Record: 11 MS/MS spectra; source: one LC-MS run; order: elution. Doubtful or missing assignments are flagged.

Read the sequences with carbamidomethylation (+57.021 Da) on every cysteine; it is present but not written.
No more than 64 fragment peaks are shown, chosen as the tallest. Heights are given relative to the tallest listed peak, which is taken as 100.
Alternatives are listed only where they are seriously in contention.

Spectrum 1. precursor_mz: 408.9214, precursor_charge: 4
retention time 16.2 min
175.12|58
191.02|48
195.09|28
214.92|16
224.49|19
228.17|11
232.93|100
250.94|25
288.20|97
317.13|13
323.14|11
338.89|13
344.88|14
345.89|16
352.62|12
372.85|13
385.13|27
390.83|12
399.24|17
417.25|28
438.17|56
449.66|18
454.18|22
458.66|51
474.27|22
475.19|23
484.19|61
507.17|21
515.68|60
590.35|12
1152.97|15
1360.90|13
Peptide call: GHQDLDPDNEGELR, carrying a calcium ion in place of two protons (+37.947 Da) at an undetermined site - probable
Organism: Homo sapiens; Observed mass: 1631.656 Da
Annotated peaks:
mz,ion
175.12,y1
195.09,b2
288.20,y2
399.24,y3-H2O
417.25,y3
438.17,b4
449.66,b8-H2O++
458.66,b8++
474.27,y4
475.19,y8-H2O++
484.19,y8++
507.17,b9-NH3++
515.68,b9++

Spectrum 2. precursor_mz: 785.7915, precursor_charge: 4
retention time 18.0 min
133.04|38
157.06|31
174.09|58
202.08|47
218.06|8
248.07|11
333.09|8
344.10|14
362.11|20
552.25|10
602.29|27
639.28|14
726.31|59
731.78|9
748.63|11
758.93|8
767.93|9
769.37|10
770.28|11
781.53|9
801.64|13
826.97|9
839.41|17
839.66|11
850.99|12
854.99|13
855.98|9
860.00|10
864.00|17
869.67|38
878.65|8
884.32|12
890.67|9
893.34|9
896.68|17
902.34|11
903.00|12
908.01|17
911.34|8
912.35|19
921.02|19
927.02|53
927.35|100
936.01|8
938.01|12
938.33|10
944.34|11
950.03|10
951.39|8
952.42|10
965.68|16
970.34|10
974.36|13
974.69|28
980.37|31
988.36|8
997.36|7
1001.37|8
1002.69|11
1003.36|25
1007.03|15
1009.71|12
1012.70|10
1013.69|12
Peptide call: unidentified
Observed mass: 3139.137 Da

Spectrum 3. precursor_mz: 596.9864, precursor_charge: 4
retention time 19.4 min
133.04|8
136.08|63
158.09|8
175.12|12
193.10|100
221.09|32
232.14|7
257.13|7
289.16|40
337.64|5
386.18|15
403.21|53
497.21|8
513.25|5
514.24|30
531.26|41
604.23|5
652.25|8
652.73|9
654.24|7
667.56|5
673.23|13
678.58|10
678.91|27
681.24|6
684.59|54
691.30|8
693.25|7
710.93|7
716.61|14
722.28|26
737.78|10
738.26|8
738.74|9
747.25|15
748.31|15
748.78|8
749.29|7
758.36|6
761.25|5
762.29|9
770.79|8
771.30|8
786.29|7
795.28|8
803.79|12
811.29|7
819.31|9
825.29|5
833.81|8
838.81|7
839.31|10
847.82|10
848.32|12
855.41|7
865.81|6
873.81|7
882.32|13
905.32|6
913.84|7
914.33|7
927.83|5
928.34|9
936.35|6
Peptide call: GYIGTYCGQPVCENGCQNGGR plus a potassium ion in place of a proton (+37.956 Da), site not determined - probable
Organism: Homo sapiens; Observed mass: 2383.916 Da
Annotated peaks:
mz,ion
133.04,Imm-C(cam)
136.08,Imm-Y
158.09,y1-NH3
175.12,y1
193.10,a2
221.09,b2
232.14,y2
289.16,y3
337.64,y6-NH3++
386.18,y4-NH3
403.21,y4
514.24,y5-NH3
531.26,y5
691.30,y6
693.25,y12++
748.31,y7
748.78,y13-NH3++
865.81,y15++

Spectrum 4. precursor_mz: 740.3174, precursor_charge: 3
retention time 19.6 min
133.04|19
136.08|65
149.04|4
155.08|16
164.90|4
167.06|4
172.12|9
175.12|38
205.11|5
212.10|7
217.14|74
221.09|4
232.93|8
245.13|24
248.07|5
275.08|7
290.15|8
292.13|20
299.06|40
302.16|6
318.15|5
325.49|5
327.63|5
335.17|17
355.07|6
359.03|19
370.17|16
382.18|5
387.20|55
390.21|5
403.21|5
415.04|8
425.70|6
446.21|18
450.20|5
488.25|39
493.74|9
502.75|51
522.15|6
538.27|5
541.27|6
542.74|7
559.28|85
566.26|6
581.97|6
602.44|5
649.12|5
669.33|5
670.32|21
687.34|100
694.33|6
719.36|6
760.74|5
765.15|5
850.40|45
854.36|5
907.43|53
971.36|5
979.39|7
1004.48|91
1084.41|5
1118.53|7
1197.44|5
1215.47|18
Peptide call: MIGTYQCSCNPGYQATPDR - confident
Molecular formula: C91H139N27O32S3; Calculated mass: 2217.9242 Da; Explained intensity: 84%; Bonds covered: 16 of 18; Organism: Homo sapiens; Observed mass: 2217.930 Da; Termini: one end was not made by the enzyme
Annotated peaks:
mz,ion
133.04,Imm-C(cam)
136.08,Imm-Y
155.08,int. PG
175.12,y1
212.10,int. NP
217.14,a2
245.13,b2
248.07,int. CS
290.15,y2
292.13,int. YQ
302.16,b3
318.15,int. PGY
335.17,y6-H2O++
370.17,y3-NH3
387.20,y3
403.21,b4
446.21,int. PGYQ
488.25,y4
493.74,y9-H2O++
502.75,y9++
522.15,int. CSCN
538.27,a5
541.27,y5-H2O
559.28,y5
566.26,b5
669.33,y6-H2O
670.32,y6-NH3
687.34,y6
694.33,b6
850.40,y7
854.36,b7
907.43,y8
979.39,y17-NH3++
1004.48,y9
1084.41,b9-NH3
1118.53,y10
1197.44,b10-H2O
1215.47,b10

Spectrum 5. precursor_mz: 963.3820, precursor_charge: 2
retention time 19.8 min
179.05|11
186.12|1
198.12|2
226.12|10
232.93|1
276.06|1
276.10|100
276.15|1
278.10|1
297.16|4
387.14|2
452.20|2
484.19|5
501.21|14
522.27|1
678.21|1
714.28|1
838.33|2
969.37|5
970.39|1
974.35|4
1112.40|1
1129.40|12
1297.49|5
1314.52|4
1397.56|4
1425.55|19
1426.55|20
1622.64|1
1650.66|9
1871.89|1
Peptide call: AWGHPCEMCPAQPQPC - confident
Molecular formula: C80H116N24O24S4; Calculated mass: 1924.7477 Da; Explained intensity: 91%; Bonds covered: 8 of 15; Organism: Homo sapiens; Observed mass: 1924.749 Da; Termini: one end was not made by the enzyme
Annotated peaks:
mz,ion
179.05,y1
198.12,int. QP-CO
226.12,int. QP
276.10,y2
297.16,int. PAQ
387.14,y3-NH3
452.20,b4
484.19,y4-NH3
501.21,y4
678.21,int. PCEMC
838.33,b7
969.37,b8
1129.40,b9
1297.49,b11
1397.56,a12
1425.55,b12
1426.55,b12 iso1
1650.66,b14

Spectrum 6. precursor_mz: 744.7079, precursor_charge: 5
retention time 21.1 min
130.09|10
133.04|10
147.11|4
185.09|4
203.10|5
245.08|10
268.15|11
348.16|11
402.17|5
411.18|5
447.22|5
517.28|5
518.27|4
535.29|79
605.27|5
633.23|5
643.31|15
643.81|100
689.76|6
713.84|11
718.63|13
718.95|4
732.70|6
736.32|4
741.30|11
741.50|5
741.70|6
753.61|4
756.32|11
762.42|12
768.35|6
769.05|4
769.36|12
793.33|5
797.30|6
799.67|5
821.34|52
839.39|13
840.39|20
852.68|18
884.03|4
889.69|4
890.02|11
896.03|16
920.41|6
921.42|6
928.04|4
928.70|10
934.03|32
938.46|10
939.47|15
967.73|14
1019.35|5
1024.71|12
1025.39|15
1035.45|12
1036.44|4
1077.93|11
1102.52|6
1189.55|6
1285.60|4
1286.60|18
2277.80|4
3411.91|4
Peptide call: no confident match
Observed mass: 3718.503 Da

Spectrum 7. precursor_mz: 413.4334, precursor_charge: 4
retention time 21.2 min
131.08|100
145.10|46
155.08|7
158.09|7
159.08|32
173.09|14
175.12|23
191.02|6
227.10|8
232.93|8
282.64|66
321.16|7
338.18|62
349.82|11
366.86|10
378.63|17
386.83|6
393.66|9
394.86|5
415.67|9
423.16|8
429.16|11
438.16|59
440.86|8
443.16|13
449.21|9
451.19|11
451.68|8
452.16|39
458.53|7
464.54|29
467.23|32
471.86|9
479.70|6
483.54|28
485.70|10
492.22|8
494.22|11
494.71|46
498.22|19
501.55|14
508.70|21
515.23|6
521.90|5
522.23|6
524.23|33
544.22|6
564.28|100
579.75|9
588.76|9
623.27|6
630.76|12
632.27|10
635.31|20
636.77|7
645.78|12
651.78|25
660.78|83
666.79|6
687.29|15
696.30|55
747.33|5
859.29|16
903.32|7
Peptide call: SATAGSEGGFLAPEYR with a calcium ion in place of two protons (+37.947 Da) (unlocalised) - probable
Organism: Homo sapiens; Observed mass: 1649.704 Da
Annotated peaks:
mz,ion
131.08,a2
145.10,int. AT-CO
155.08,int. AT-H2O
158.09,y1-NH3
159.08,b2
173.09,int. AT
175.12,y1
227.10,int. PE
282.64,y4++
321.16,y2-NH3
338.18,y2
449.21,y3-H2O
467.23,y3
564.28,y4
579.75,y10-H2O++
588.76,y10++
623.27,y11-H2O++
632.27,y11++
635.31,y5
651.78,y12-H2O++
660.78,y12++
687.29,y13-H2O++
696.30,y13++
903.32,b10

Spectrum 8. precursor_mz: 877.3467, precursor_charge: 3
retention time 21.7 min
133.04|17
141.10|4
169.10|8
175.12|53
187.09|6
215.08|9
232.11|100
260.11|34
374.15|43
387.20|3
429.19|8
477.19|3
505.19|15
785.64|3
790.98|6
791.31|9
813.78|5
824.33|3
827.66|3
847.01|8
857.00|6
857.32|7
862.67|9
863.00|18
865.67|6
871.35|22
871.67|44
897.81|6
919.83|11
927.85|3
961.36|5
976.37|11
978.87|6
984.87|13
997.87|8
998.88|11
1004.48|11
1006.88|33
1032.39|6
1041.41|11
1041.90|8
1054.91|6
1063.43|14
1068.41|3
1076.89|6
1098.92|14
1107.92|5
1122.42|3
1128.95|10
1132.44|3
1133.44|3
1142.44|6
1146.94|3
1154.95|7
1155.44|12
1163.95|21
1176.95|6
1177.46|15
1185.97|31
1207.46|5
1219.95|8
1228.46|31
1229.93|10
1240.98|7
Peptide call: no confident match
Observed mass: 2629.018 Da

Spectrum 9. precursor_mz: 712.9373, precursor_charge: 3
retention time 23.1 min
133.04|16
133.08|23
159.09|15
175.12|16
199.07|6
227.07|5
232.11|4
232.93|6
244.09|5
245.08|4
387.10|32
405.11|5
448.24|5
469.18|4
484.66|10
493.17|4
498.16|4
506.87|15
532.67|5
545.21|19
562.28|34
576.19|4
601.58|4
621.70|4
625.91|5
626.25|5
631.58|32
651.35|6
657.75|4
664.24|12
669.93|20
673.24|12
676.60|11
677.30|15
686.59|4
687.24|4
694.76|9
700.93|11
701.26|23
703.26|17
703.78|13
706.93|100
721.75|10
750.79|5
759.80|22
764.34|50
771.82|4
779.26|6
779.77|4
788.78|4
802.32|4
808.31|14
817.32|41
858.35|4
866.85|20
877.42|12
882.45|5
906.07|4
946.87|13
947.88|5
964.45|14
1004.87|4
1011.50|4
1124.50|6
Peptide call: EDCVDINECSLSDNLCR with a calcium ion in place of two protons (+37.947 Da) (unlocalised) - probable
Organism: Homo sapiens; Observed mass: 2135.790 Da
Annotated peaks:
mz,ion
133.04,Imm-C(cam)
175.12,y1
227.07,b2-H2O
245.08,b2
387.10,b3-H2O
405.11,b3
448.24,y3
562.28,y4
631.58,y15+++
669.93,y16+++
677.30,y5
703.26,y11++
706.93,precursor-H2O+++
750.79,y12-H2O++
759.80,y12++
764.34,y6
808.31,y13-H2O++
817.32,y13++
858.35,y14-NH3++
866.85,y14++
877.42,y7
946.87,y15++
964.45,y8

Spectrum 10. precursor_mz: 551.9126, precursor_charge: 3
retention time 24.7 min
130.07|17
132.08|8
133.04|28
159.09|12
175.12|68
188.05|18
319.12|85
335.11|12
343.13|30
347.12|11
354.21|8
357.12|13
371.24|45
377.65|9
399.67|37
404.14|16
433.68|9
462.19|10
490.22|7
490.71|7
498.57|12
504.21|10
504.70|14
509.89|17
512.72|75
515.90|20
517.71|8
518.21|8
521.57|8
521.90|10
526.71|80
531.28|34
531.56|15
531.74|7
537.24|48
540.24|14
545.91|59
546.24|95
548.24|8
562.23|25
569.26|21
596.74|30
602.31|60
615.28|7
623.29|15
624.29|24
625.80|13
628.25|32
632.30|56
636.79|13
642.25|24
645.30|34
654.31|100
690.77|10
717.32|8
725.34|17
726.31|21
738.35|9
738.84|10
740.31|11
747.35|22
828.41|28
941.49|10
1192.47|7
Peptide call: CWGIGTIPEACPVR and a calcium ion in place of two protons (+37.947 Da), position not fixed by the fragments - probable
Organism: Homo sapiens; Observed mass: 1652.716 Da
Annotated peaks:
mz,ion
133.04,a1
159.09,Imm-W
175.12,y1
319.12,a2
347.12,b2
354.21,y3-NH3
371.24,y3
404.14,b3
433.68,y7++
490.22,y8++
498.57,y13+++
531.74,y9-H2O++
545.91,precursor-H2O+++
546.24,precursor-NH3+++
569.26,y10++
602.31,y5
625.80,y11++
645.30,y12-H2O++
654.31,y12++
738.84,y13-NH3++
747.35,y13++

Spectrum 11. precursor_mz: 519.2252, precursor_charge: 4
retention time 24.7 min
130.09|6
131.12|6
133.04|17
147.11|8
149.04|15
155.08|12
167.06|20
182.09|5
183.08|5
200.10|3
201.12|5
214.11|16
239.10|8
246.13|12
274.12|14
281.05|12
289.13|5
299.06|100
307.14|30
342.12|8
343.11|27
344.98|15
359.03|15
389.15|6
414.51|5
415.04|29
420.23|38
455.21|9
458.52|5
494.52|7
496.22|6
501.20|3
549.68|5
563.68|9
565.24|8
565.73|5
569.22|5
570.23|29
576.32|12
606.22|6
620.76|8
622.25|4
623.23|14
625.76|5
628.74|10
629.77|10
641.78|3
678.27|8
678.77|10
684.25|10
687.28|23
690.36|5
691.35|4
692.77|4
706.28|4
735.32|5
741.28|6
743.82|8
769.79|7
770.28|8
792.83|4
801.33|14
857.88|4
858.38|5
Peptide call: QACIDIDECIQNGVLCK, carrying a calcium ion in place of two protons (+37.947 Da) at an undetermined site - probable
Organism: Homo sapiens; Observed mass: 2072.872 Da
Annotated peaks:
mz,ion
130.09,y1-NH3
133.04,Imm-C(cam)
147.11,y1
182.09,b2-H2O
183.08,b2-NH3
200.10,b2
289.13,y2-H2O
307.14,y2
342.12,b3-H2O
343.11,b3-NH3
389.15,int. CID
420.23,y3
455.21,b4-H2O
570.23,b5-H2O
576.32,y5
620.76,y10-H2O++
629.77,y10++
678.27,y11-H2O++
678.77,y11-NH3++
687.28,y11++
690.36,y6
743.82,y12++
792.83,y13-NH3++
801.33,y13++
857.88,y14++
858.38,y14++ iso1

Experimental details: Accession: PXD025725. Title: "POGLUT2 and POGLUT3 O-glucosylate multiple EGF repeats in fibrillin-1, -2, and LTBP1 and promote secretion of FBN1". Taxon: Homo sapiens. The sample: strain: HEK293T; material: recombinant protein purified from conditioned medium; genotype: wild type; protein: FBN2 N-terminal fragment. Proteins were digested with trypsin. The spectra come from Q Exactive, and fragmentation was by HCD.